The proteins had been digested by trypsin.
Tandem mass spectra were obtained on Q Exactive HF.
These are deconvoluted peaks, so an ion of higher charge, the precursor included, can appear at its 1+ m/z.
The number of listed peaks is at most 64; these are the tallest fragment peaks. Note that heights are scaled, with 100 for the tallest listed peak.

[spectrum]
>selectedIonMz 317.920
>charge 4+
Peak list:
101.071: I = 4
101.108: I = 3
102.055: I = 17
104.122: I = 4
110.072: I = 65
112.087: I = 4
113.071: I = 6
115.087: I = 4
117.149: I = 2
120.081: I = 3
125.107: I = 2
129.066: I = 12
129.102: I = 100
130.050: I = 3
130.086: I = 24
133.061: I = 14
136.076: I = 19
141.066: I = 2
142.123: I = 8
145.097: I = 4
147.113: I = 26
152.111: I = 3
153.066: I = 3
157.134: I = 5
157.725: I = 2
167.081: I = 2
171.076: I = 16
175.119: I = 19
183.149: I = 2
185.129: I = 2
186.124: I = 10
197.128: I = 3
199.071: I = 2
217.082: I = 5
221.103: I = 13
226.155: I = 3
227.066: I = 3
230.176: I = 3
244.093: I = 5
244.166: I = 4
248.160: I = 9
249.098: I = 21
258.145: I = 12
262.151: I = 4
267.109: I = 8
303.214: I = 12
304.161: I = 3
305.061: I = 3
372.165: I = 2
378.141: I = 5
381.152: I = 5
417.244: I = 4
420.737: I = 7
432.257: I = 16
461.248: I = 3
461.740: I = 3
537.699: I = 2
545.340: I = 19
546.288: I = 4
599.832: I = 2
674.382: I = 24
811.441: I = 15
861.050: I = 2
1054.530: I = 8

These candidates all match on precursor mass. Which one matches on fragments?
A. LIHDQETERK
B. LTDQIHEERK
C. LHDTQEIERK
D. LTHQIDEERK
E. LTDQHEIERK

Answer: E (LTDQHEIERK). The b and y ions that match come to 5 for A, 6 for B, 6 for C, 5 for D and 8 for E.

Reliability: firm
Fragment assignments: y1-H2O+ 129.102, H immonium 110.072, y1+ 147.113, y1-NH3+ 130.086, y5+ 674.382, y4+ 545.340, E immonium 102.055, y3+ 432.257, y6+ 811.441, y2+ 303.214, y8+ 1054.530, internal DQH 381.152, Q immonium 101.071, R-NH3 immonium 112.087, y7-NH3++ 461.740, b2-H2O+ 197.128, y7-H2O++ 461.248, K immonium 101.108, y2++ 152.111